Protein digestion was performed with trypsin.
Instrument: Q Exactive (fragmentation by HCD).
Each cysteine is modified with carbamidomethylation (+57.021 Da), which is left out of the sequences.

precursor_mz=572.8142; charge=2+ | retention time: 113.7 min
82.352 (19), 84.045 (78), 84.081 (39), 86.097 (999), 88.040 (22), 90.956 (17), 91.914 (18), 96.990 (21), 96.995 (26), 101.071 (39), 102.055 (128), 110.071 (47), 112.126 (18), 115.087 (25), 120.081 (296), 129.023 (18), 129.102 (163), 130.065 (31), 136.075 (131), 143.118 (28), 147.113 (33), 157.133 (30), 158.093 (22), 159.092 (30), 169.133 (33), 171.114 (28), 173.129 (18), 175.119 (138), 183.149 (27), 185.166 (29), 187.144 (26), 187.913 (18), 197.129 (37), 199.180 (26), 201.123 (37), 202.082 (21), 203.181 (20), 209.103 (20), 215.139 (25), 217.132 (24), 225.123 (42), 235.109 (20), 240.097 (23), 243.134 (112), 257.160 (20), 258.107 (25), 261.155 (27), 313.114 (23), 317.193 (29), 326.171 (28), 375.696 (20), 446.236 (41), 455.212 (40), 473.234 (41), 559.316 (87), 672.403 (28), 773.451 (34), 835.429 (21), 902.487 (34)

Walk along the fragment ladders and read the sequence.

In neutral form, the 2+ precursor at m/z 572.8142 has a mass of 1143.614 Da.

Here is the y series, read from the C-terminus and starting from water plus a proton (19.018):
y1 175.119: +156.101 = R
y3 317.193: +142.074 = tentatively A + A
y4 446.236: +129.043 = E
y5 559.316: +113.080 = L/I
y6 672.403: +113.087 = L/I
y7 773.451: +101.048 = T
y8 902.487: +129.036 = E
From the last y ion to the whole peptide (MH+): 242.13 = maybe E + L/I, or K + N; order not shown

Sequence with mass gaps: [242.13]ETLLE[142.074]R. Mass does not tell L from I, so L stands for either.

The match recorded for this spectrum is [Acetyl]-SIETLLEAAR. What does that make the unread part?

242.13 Da is [Acetyl]-SI, whose residues add up to 242.127.
142.074 Da is AA, whose residues add up to 142.074.
The whole peptide comes to 1143.614 Da, against 1143.614 measured.

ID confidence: 0.99
Peak annotations: imm. E-H2O = 84.05 | imm. L/I = 86.10 | a1 = 102.06 | y1-NH3 = 158.09 | y1 = 175.12 | a2 = 215.14 | b2-H2O = 225.12 | b2 = 243.13 | y3 = 317.19 | y4 = 446.24 | b4-H2O = 455.21 | y5 = 559.32 | y6 = 672.40 | y7 = 773.45 | y8 = 902.49